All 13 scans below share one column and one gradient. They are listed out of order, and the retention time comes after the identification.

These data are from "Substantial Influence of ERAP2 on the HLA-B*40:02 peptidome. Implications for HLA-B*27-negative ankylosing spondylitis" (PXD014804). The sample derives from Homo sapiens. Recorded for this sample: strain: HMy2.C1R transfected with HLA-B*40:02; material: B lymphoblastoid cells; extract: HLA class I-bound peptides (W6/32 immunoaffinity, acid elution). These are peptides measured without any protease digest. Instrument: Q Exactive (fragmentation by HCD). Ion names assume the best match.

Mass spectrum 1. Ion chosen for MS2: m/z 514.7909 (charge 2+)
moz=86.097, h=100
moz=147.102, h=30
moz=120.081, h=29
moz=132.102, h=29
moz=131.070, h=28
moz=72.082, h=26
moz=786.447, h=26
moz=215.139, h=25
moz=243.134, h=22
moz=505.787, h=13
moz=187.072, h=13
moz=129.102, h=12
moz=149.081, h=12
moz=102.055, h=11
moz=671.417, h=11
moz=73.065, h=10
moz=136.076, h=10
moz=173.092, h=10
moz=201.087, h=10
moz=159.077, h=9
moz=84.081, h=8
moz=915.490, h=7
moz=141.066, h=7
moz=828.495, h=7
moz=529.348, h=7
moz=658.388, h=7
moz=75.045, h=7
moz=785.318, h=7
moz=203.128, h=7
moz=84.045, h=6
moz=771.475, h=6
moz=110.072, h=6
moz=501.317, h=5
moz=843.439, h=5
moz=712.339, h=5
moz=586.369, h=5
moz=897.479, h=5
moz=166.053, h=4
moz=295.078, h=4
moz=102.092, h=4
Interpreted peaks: immonium L/I = 86.097; y1 = 132.102; immonium V = 72.082; y7 = 786.447; a2 = 215.139; b2 = 243.134; p-H2O^2 = 505.787; immonium E = 102.055; y6 = 671.417; y8 = 915.490; immonium E-H2O = 84.045; y4 = 501.317; b8 = 897.479
Top candidate: LEDGLNRVL
Probability: 99%
Alternative assignments: none
Eluted at 66.6 min

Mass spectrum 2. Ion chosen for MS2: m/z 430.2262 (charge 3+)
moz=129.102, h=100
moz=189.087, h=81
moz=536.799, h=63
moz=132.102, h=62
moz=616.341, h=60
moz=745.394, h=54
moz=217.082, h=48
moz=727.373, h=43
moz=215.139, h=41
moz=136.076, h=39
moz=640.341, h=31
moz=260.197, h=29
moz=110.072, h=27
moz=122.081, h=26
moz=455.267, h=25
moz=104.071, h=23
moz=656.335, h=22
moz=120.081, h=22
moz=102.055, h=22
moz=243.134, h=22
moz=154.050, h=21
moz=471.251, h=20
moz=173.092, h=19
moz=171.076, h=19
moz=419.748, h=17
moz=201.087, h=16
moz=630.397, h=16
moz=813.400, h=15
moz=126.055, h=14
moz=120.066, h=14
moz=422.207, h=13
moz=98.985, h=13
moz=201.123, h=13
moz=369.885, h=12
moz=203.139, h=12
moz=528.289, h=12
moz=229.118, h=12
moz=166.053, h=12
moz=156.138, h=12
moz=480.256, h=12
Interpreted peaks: a2 = 189.087; y9^2 = 536.799; y1 = 132.102; b2 = 217.082; immonium Y = 136.076; y2 = 260.197; immonium H = 110.072; y8^2 = 455.267; immonium E = 102.055; y7^2 = 419.748; y9-NH3^2 = 528.289
Top candidate: SEYAHRGLDKL
Probability: 99%
Alternative assignments: none
Eluted at 37.2 min

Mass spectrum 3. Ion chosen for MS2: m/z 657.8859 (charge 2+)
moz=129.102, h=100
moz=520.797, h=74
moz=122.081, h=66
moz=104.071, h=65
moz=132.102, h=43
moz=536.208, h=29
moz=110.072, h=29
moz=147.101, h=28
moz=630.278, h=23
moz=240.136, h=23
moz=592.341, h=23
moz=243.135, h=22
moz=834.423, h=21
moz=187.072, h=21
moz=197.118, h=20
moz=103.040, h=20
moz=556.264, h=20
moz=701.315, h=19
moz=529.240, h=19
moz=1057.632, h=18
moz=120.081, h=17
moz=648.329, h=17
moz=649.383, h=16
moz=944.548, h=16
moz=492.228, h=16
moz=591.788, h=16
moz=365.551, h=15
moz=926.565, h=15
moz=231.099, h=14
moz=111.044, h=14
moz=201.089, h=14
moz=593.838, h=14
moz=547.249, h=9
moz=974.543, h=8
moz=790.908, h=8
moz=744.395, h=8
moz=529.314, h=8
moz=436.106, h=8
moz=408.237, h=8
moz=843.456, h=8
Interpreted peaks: y9-NH3^2 = 520.797; y1 = 132.102; b2-H2O = 240.136; b10^2 = 592.341; y2-H2O = 243.135; y9 = 1057.632; p-NH3^2 = 649.383; y8 = 944.548; b8 = 926.565; y10^2 = 593.838; y9^2 = 529.314
Top candidate: KEIADLKKQEL
Probability: 99%
Alternative assignments: none
Eluted at 39.5 min

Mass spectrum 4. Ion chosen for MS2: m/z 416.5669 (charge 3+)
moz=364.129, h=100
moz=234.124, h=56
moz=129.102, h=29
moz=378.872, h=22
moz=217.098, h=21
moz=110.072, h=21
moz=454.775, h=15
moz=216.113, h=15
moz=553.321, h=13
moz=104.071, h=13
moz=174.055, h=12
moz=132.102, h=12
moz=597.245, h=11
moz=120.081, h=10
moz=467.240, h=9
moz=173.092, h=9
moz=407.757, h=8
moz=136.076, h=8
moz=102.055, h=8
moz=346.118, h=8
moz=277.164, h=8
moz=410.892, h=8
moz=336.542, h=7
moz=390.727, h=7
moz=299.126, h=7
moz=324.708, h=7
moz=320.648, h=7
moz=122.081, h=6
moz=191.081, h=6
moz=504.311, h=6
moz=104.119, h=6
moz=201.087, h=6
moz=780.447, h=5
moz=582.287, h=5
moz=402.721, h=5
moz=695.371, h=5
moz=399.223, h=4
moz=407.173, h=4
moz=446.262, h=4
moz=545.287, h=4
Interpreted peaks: immonium H = 110.072; y7^2 = 454.775; y4 = 553.321; y1 = 132.102; immonium E = 102.055; y4^2 = 277.164; p-NH3^3 = 410.892; y8^3 = 336.542; y6^2 = 390.727; y8^2 = 504.311; y6 = 780.447; b5 = 582.287; b6 = 695.371; y7-NH3^2 = 446.262
Top candidate: [Gln->pyro-Glu]-QEVKNLHQRL
Probability: 99%
Alternative assignments: none
Eluted at 42.3 min

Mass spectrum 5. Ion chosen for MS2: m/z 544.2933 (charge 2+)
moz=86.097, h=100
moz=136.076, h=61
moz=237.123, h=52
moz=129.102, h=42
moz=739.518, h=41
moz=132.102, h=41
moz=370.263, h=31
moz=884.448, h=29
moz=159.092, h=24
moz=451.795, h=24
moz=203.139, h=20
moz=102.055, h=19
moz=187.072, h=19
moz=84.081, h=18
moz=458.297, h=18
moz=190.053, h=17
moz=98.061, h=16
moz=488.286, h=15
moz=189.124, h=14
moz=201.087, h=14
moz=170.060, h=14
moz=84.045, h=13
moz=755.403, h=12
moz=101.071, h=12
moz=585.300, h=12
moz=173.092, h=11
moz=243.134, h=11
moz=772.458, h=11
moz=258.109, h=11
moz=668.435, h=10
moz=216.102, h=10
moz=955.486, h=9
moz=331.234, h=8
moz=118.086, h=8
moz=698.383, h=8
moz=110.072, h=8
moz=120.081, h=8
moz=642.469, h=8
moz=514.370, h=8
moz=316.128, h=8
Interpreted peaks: immonium L/I = 86.097; y1 = 132.102; immonium W = 159.092; y2 = 203.139; immonium E = 102.055; immonium K-NH3 = 84.081; immonium E-H2O = 84.045; immonium Q = 101.071; y7 = 772.458; y3 = 331.234; b2 = 316.128
Top candidate: WEDVVQKAL
Probability: 99%
Alternative assignments: none
Eluted at 69.6 min

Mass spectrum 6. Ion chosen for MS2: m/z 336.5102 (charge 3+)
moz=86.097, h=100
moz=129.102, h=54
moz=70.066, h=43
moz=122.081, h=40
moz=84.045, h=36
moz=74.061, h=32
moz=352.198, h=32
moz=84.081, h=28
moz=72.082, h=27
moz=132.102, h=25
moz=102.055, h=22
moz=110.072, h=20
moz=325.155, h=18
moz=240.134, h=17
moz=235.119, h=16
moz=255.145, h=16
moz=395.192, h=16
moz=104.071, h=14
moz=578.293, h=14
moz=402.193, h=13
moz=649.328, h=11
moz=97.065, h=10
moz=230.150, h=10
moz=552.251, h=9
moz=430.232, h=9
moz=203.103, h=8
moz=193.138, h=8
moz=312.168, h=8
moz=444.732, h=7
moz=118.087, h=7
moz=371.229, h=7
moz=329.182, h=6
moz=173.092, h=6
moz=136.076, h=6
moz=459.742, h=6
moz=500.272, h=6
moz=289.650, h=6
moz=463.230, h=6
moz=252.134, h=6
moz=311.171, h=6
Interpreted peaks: immonium P = 70.066; immonium E-H2O = 84.045; a1 = 74.061; y3 = 352.198; immonium K-NH3 = 84.081; immonium V = 72.082; immonium E = 102.055; immonium H = 110.072; y2 = 255.145; int APEP = 395.192; y5 = 578.293; y6 = 649.328; b4 = 430.232; a2 = 203.103; y8-H2O^2 = 444.732; y1 = 118.087; int EKA = 329.182; y5^2 = 289.650; y4-H2O = 463.230; int EKA-H2O = 311.171
Top candidate: TEKAPEPHV
Probability: 99%
Alternative assignments: none
Eluted at 28.4 min

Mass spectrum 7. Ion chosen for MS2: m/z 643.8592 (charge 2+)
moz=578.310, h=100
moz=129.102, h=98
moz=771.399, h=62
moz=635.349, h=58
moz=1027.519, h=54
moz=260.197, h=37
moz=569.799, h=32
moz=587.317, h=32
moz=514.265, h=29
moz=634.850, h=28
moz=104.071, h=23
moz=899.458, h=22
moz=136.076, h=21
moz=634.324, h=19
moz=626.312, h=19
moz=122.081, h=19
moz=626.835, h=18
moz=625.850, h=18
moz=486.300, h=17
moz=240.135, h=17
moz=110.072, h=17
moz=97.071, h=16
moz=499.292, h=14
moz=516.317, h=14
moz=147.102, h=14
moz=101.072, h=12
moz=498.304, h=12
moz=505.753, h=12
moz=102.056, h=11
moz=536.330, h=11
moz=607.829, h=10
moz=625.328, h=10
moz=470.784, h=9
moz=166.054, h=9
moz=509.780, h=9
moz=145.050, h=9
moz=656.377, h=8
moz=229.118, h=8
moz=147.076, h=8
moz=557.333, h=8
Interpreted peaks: b9^2 = 578.310; b6 = 771.399; p-NH3^2 = 635.349; b8 = 1027.519; y2 = 260.197; b9-NH3^2 = 569.799; b8^2 = 514.265; p-H2O^2 = 634.850; b7 = 899.458; b2-H2O = 240.135; y4-NH3 = 499.292; y4 = 516.317; immonium Q = 101.072; y4-H2O = 498.304; b8-NH3^2 = 505.753; immonium E = 102.056; b5 = 656.377; int LD = 229.118
Top candidate: KERELDQQKL
Probability: 99%
Alternative assignments: none
Eluted at 28.4 min

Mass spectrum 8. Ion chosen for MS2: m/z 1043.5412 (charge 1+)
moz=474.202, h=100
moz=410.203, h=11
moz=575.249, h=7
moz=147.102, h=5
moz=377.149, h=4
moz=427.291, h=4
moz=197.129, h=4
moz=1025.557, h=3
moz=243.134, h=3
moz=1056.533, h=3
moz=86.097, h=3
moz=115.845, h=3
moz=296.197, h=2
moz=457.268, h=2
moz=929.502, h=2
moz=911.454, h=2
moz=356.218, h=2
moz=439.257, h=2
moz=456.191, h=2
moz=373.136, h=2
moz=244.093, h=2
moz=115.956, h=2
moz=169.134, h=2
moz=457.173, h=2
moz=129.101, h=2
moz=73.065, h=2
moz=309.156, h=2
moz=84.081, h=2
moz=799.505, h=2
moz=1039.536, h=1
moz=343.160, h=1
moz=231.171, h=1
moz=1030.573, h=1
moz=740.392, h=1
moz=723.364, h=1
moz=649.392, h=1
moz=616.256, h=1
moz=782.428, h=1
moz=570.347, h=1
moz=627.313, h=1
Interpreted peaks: y4 = 474.202; y4-CH4SO = 410.203; y5 = 575.249; y3 = 377.149; b2 = 243.134; immonium L/I = 86.097; int EILT = 457.268; b3 = 356.218; y4-H2O = 456.191; y4-NH3 = 457.173; int PPN = 309.156; b6-H2O = 649.392; b5 = 570.347
Top candidate: IEILTPPNM[Oxidation]
Probability: 99%
Alternative assignments: none
Eluted at 70.1 min

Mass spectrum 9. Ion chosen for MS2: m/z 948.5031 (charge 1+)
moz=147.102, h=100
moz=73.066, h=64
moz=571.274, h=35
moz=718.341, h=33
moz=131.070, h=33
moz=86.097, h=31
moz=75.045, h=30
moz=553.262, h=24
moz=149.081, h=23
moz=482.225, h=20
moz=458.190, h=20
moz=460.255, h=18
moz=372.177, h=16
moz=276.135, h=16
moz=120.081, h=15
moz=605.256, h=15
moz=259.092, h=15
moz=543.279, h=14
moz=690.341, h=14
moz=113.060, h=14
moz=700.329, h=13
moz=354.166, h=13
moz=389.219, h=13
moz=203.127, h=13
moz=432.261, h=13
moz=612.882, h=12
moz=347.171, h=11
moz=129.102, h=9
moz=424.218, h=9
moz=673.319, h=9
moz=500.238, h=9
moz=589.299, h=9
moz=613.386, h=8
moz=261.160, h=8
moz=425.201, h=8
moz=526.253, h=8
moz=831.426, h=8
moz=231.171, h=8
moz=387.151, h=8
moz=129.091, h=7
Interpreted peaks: b6 = 571.274; b7 = 718.341; immonium L/I = 86.097; b6-H2O = 553.262; b5-H2O = 482.225; b3 = 372.177; int GAF = 276.135; immonium F = 120.081; b2 = 259.092; a6 = 543.279; a7 = 690.341; b7-H2O = 700.329; int GAFL = 389.219; int AGAF = 347.171; b5 = 500.238; b4-H2O = 425.201; b8 = 831.426; y2 = 231.171
Top candidate: EEIAGAFLV
Probability: 99%
Alternative assignments: none
Eluted at 94.2 min

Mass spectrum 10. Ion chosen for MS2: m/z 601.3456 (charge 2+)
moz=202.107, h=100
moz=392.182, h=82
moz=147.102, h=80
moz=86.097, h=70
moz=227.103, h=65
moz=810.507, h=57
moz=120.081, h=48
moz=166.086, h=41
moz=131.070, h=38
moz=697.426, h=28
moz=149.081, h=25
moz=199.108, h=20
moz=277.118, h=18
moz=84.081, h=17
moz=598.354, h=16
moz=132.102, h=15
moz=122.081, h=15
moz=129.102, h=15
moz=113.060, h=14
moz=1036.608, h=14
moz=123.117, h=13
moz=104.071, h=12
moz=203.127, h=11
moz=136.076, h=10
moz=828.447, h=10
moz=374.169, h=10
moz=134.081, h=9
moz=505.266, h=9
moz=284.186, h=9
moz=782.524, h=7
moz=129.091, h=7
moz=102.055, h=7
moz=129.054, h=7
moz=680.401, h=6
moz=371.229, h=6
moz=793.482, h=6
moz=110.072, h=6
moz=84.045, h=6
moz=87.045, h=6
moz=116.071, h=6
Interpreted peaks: y3 = 392.182; immonium L/I = 86.097; int PE = 227.103; b7 = 810.507; immonium F = 120.081; y1 = 166.086; b6 = 697.426; int PE-CO = 199.108; y2-H2O = 277.118; immonium K-NH3 = 84.081; b5 = 598.354; b9 = 1036.608; y3-H2O = 374.169; y4 = 505.266; immonium E = 102.055; b6-NH3 = 680.401; b3 = 371.229; b7-NH3 = 793.482; immonium E-H2O = 84.045
Top candidate: KELNIVLPEF
Probability: 99%
Alternative assignments: none
Eluted at 95.7 min

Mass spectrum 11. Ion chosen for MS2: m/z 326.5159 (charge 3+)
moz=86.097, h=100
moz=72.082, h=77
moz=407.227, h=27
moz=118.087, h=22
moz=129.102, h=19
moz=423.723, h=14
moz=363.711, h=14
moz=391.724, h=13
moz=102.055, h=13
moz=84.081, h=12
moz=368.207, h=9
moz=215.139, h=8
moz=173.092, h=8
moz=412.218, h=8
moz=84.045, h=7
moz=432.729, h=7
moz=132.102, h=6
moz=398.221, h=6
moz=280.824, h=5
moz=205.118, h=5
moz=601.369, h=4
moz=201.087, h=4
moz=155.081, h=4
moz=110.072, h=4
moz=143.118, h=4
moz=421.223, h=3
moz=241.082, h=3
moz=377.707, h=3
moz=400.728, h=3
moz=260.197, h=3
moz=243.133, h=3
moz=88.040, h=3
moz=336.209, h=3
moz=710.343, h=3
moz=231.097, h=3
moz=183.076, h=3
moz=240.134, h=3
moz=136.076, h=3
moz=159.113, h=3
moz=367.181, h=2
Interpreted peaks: immonium L/I = 86.097; b7^2 = 423.723; immonium E = 102.055; immonium K-NH3 = 84.081; y6^2 = 368.207; a2 = 215.139; immonium E-H2O = 84.045; y7^2 = 432.729; y1 = 132.102; y7-CH4SO^2 = 400.728; y2 = 260.197; b2 = 243.133; y6-CH4SO^2 = 336.209
Top candidate: LEAEM[Oxidation]KKL
Probability: 99%
Alternative assignments: none
Eluted at 25.7 min

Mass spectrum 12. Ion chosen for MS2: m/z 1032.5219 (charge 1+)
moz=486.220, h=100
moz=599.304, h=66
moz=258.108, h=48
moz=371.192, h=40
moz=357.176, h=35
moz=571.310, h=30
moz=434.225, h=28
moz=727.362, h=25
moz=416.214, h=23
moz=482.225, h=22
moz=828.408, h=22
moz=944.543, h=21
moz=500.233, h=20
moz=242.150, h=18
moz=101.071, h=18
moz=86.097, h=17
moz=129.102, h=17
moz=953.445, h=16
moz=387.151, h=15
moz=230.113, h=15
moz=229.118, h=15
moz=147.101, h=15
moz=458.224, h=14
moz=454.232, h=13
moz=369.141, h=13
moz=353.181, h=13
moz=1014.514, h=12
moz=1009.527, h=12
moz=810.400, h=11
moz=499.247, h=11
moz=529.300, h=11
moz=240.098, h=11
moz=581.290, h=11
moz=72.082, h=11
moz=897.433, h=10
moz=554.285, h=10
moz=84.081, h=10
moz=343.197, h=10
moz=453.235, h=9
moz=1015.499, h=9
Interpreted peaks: b4 = 486.220; b5 = 599.304; int EQ = 258.108; int QEI = 371.192; b3 = 357.176; a5 = 571.310; y4 = 434.225; b6 = 727.362; y4-H2O = 416.214; b7 = 828.408; int EQEI = 500.233; int IQ = 242.150; immonium Q = 101.071; immonium L/I = 86.097; int EQE = 387.151; int QT = 230.113; b2 = 229.118; a4 = 458.224; int EQE-H2O = 369.141; int QEI-H2O = 353.181; p-H2O = 1014.514; b7-H2O = 810.400; int QEIQ = 499.247; y5-H2O = 529.300; int EQ-H2O = 240.098; b5-H2O = 581.290; immonium V = 72.082; b8-H2O = 897.433; int IQT = 343.197; p-NH3 = 1015.499
Top candidate: VEQEIQTSV
Probability: 99%
Alternative assignments: none
Eluted at 48.0 min

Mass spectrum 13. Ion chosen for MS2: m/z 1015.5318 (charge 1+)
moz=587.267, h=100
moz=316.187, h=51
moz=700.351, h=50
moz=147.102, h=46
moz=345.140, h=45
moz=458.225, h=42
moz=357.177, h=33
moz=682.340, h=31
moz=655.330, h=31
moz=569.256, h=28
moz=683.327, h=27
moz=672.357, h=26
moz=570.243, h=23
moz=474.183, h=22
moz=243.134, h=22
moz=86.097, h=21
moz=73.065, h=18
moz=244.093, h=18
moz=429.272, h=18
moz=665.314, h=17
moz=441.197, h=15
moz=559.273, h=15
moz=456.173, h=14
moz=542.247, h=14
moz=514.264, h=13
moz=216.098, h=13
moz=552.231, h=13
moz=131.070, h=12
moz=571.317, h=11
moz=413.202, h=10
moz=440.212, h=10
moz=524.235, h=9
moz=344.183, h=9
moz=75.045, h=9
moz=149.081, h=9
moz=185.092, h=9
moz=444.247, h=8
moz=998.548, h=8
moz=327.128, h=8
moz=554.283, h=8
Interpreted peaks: b5 = 587.267; y3 = 316.187; b6 = 700.351; int ETN = 345.140; b4 = 458.225; int NEI = 357.177; b6-H2O = 682.340; y6-NH3 = 655.330; b5-H2O = 569.256; b6-NH3 = 683.327; y6 = 672.357; b5-NH3 = 570.243; int ETNE = 474.183; b2 = 243.134; immonium L/I = 86.097; int NE = 244.093; y4 = 429.272; b4-NH3 = 441.197; a5 = 559.273; int TN = 216.098; b4-H2O = 440.212; b3 = 344.183; int PS = 185.092; int ETN-H2O = 327.128
Top candidate: LETNEIPSL
Probability: 95%
Alternative assignments: QTDLELSPL 5%
Eluted at 78.2 min